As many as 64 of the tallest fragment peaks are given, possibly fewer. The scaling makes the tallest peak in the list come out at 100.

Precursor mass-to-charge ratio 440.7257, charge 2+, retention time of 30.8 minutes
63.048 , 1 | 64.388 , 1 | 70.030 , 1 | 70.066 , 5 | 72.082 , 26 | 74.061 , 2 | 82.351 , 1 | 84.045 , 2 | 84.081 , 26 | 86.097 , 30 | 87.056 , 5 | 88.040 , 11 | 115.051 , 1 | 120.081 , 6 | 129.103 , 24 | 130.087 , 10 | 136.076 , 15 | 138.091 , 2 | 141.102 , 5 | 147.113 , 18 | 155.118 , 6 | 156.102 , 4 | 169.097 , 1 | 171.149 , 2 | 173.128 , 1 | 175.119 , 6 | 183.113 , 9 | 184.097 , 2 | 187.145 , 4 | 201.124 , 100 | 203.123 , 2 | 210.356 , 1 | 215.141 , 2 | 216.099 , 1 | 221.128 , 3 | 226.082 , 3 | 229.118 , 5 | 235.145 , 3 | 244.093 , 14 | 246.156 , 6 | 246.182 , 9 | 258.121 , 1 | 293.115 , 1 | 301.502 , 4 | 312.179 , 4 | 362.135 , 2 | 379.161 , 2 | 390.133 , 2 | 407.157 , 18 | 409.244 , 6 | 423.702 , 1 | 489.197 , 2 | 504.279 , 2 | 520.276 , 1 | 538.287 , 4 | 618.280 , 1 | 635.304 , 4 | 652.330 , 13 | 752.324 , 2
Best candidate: DLNEYVK
Confidence in the match: 0.99
PTMs: none
Molecular formula: C39H61N9O14
Precursor mass error: +3.5 ppm
Measured neutral mass: 879.437 Da
Ions assigned: 201.124: a2, 86.097: L/I immonium, 72.082: V immonium, 84.081: K-NH3 immonium, 129.103: y1-H2O, 407.157: int NEY, 147.113: y1, 136.076: Y immonium, 244.093: int NE, 652.330: y5, 88.040: a1, 130.087: y1-NH3, 246.182: y2, 409.244: y3, 229.118: b2, 87.056: N immonium, 635.304: y5-NH3, 538.287: y4, 226.082: int NE-H2O, 84.045: E-H2O immonium, 216.099: int NE-CO, 520.276: y4-H2O, 293.115: int EY

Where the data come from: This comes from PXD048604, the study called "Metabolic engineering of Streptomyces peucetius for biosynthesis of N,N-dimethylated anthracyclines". The sample was obtained from Streptomyces peucetius subsp. caesius. The enzyme used for digestion was trypsin. Acquired on Q Exactive HF with HCD.